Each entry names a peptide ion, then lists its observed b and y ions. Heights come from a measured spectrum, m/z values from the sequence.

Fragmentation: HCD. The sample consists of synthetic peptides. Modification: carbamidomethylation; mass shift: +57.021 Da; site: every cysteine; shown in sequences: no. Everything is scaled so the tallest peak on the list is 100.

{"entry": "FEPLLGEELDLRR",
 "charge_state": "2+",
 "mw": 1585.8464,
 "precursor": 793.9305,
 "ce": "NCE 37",
 "masses": [175.119, 277.118, 374.171, 444.304, 487.255, 494.265, 550.807, 559.331, 600.339, 607.349, 655.875, 672.415, 720.396, 801.458, 987.522, 1100.606, 1310.743],
 "heights": [36, 24, 8, 26, 4, 4, 10, 2, 1, 2, 100, 6, 7, 5, 9, 10, 3],
 "annotation": ["y1", "b2", "b3", "y3", "b4", "y8^2", "y9^2", "y4", "b5", "y10^2", "y11^2", "y5", "y12^2", "y6", "y8", "y9", "y11"]}

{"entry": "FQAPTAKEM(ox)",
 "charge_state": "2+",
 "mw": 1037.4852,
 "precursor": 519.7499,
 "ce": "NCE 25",
 "masses": [166.053, 276.134, 295.096, 346.668, 347.171, 382.186, 423.191, 446.216, 494.228, 595.276, 616.309, 692.328, 763.365, 873.446, 891.424],
 "heights": [9, 86, 1, 8, 45, 6, 4, 4, 4, 5, 1, 100, 99, 4, 1],
 "annotation": ["y1", "b2", "y2", "y6^2", "b3", "y7^2", "y3", "y8^2", "y4", "y5", "b6", "y6", "y7", "b8", "y8"]}

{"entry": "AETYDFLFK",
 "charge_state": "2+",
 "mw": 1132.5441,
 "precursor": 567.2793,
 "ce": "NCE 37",
 "masses": [147.113, 201.087, 294.181, 302.135, 407.265, 416.716, 554.334, 669.361, 832.424, 933.472, 1062.514],
 "heights": [42, 93, 100, 7, 36, 1, 43, 52, 29, 36, 2],
 "annotation": ["y1", "b2", "y2", "b3", "y3", "y6^2", "y4", "y5", "y6", "y7", "y8"]}

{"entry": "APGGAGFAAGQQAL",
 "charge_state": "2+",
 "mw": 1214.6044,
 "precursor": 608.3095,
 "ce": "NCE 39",
 "masses": [132.102, 169.097, 203.139, 226.119, 283.140, 354.177, 411.199, 558.267, 629.304, 700.341, 757.363, 885.421],
 "heights": [58, 10, 33, 11, 42, 18, 17, 60, 100, 48, 17, 17],
 "annotation": ["y1", "b2", "y2", "b3", "b4", "b5", "b6", "b7", "b8", "b9", "b10", "b11"]}

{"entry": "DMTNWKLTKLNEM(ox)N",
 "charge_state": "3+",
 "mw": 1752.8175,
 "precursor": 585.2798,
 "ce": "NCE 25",
 "masses": [133.061, 247.075, 280.096, 348.122, 409.139, 462.165, 489.750, 523.182, 553.797, 616.329, 636.266, 646.837, 648.245, 673.350, 703.858, 737.872, 754.382, 764.361, 811.389, 819.903, 865.408, 889.424, 978.492, 990.471],
 "heights": [50, 23, 10, 7, 2, 1, 2, 2, 3, 1, 3, 7, 5, 3, 17, 8, 100, 4, 17, 2, 5, 2, 5, 3],
 "annotation": ["y1", "b2", "y2", "b3", "y3", "b4", "y8^2", "y4", "y9^2", "b10^2", "y5", "y10^2", "b5", "b11^2", "y11^2", "b12^2", "y12^2", "y6", "b13^2", "y13^2", "y7", "b7", "y8", "b8"]}

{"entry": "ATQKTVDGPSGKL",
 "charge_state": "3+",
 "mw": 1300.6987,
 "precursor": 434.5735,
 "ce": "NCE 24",
 "masses": [132.102, 173.092, 251.155, 260.197, 279.666, 317.218, 337.179, 386.714, 404.250, 501.303, 530.293, 558.325, 565.314, 615.838, 629.362, 673.352, 744.389, 772.420, 801.410, 873.468],
 "heights": [20, 54, 100, 4, 15, 10, 25, 4, 24, 64, 14, 54, 70, 27, 12, 48, 5, 6, 13, 11],
 "annotation": ["y1", "b2", "y5^2", "y2", "y6^2", "y3", "y7^2", "y8^2", "y4", "y5", "b5", "y6", "y11^2", "y12^2", "b6", "y7", "b7", "y8", "b8", "y9"]}